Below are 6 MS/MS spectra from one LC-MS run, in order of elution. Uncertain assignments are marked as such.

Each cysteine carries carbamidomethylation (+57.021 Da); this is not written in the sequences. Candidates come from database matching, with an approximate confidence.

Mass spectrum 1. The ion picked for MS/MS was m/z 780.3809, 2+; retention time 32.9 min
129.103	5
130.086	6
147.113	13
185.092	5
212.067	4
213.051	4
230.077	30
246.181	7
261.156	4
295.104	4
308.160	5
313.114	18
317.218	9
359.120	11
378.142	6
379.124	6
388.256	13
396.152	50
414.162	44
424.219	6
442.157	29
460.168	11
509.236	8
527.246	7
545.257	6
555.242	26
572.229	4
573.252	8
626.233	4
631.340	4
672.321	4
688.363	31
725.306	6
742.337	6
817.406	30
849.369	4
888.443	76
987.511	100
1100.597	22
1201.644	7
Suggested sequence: DNT(+27.99)TIVAEGNEAAVK (probable)
Peak identities: {"y1-H2O": 129.103, "y1-NH3": 130.086, "y1": 147.113, "b2-H2O": 212.067, "b2-NH3": 213.051, "b2": 230.077, "y2": 246.181, "y3": 317.218, "b3": 359.120, "y4": 388.256, "b4-H2O": 442.157, "b4": 460.168, "a5": 545.257, "b5-H2O": 555.242, "b5": 573.252, "y6": 631.340, "b6": 672.321, "y7": 688.363, "y8": 817.406, "y9": 888.443, "y10": 987.511, "y11": 1100.597, "y12": 1201.644}

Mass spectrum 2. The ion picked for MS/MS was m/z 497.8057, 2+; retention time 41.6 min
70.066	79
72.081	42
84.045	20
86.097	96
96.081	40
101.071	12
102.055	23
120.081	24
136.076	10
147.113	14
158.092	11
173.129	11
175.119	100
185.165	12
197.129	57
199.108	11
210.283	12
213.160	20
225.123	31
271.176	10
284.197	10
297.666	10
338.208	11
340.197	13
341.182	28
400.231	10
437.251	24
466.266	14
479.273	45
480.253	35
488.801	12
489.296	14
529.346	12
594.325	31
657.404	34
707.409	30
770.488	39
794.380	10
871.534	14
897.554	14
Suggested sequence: (+26.02)-PTIQQLIR (probable)
Peak identities: {"immonium P": 70.066, "immonium Q-NH3": 84.045, "immonium L/I": 86.097, "a1": 96.081, "immonium Q": 101.071, "y1-NH3": 158.092, "y1": 175.119, "a2": 197.129, "b2": 225.123, "y2-NH3": 271.176, "b3": 338.208, "b4": 466.266, "p-H2O++": 488.801, "p-NH3++": 489.296, "y4": 529.346, "b5": 594.325, "y5": 657.404, "b6": 707.409, "y6": 770.488, "y7": 871.534}

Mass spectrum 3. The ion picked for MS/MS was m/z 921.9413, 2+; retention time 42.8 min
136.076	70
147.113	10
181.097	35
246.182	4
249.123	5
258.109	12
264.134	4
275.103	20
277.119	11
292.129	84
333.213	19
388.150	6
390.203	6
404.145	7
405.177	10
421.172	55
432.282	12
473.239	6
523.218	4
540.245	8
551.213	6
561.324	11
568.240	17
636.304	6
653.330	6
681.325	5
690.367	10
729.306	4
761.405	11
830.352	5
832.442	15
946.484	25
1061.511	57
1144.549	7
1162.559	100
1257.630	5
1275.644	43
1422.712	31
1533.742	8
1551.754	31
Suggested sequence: YQEFLTN(+0.98)NAAEEVSVK (confident)
Peak identities: {"immonium Y": 136.076, "y1": 147.113, "y2": 246.182, "internal EF-CO": 249.123, "internal QE": 258.109, "a2": 264.134, "b2-NH3": 275.103, "internal EF": 277.119, "b2": 292.129, "y3": 333.213, "internal EFL": 390.203, "b3-NH3": 404.145, "internal QEF": 405.177, "b3": 421.172, "y4": 432.282, "a4": 540.245, "b4-NH3": 551.213, "y5": 561.324, "b4": 568.240, "a5": 653.330, "b5": 681.325, "y6": 690.367, "y7": 761.405, "y8": 832.442, "y9": 946.484, "y10": 1061.511, "y11-H2O": 1144.549, "y11": 1162.559, "y12-H2O": 1257.630, "y12": 1275.644, "y13": 1422.712, "y14-H2O": 1533.742, "y14": 1551.754}

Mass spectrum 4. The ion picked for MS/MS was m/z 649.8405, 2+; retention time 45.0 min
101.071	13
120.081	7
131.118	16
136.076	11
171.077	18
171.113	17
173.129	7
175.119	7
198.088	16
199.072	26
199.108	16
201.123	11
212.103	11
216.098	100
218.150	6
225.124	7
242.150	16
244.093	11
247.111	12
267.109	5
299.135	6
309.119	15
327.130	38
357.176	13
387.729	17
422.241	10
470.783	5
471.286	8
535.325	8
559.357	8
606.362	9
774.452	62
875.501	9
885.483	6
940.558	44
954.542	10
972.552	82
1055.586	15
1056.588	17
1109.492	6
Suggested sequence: (+26.02)-DGQPTPAALGFAK (probable)
Peak identities: {"immonium Q": 101.071, "immonium F": 120.081, "a2": 171.077, "internal LG": 171.113, "b2": 199.072, "internal PT": 199.108, "y2-NH3": 201.123, "y2": 218.150, "internal ALG": 242.150, "a3": 299.135, "b3-H2O": 309.119, "b3": 327.130, "y8++": 387.729, "y4": 422.241, "y5": 535.325, "y6": 606.362, "y8": 774.452, "y9": 875.501, "y10-H2O": 954.542, "y10": 972.552}

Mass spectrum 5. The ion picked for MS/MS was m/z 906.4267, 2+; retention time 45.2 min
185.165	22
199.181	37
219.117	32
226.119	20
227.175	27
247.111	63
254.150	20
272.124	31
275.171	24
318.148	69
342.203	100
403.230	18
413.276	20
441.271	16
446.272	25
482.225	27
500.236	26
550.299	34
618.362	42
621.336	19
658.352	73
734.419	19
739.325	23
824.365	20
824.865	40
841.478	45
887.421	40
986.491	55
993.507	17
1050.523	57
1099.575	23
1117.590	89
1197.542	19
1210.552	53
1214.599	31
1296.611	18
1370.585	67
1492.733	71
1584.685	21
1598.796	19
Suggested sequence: LLDVCCGSGDLAFQGAK with an M+1 precursor (confident)
Peak identities: {"a2": 199.181, "b2": 227.175, "y3": 275.171, "b3": 342.203, "y4": 403.230, "a4": 413.276, "b4": 441.271, "y5": 550.299, "y6": 621.336, "y7": 734.419, "y10": 993.507, "y11": 1050.523, "y12": 1210.552, "y13": 1370.585, "y15": 1584.685}

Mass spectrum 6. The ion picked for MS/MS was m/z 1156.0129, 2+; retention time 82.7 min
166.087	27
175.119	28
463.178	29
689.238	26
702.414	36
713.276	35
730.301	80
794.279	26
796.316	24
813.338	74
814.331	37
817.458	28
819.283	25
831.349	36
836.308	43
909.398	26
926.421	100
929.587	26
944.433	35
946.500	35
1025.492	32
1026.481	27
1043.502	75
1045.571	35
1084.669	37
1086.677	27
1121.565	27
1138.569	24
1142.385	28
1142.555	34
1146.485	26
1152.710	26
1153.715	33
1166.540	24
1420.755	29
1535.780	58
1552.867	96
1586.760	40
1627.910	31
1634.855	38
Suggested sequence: N(+0.98)AGGSDNITIVLVDFSEDNQDS (likely); alternatively NAGGSDN(+0.98)ITIVLVDFSEDNQDS (unlikely)
Same sequence; the site is what is uncertain.
Peak identities, assuming the first: {"y4": 463.178, "y6-H2O": 689.238, "b8-NH3": 713.276, "b8": 730.301, "y7": 794.279, "b9-H2O": 813.338, "b9": 831.349, "b10-H2O": 926.421, "b10": 944.433, "b11-H2O": 1025.492, "b11-NH3": 1026.481, "b11": 1043.502, "b12-H2O": 1138.569, "b16-H2O": 1586.760}

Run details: Species: Synechocystis sp. PCC 6803 substr. GT-I. Sample details: strain: PCC 6803 substrain GT-I; material: cells; medium: BG-11; setting: turbidostat photobioreactor, artificial day-night light regime, 7% CO2. The proteins were cleaved with trypsin. Instrument: Q Exactive HF; fragmentation: HCD.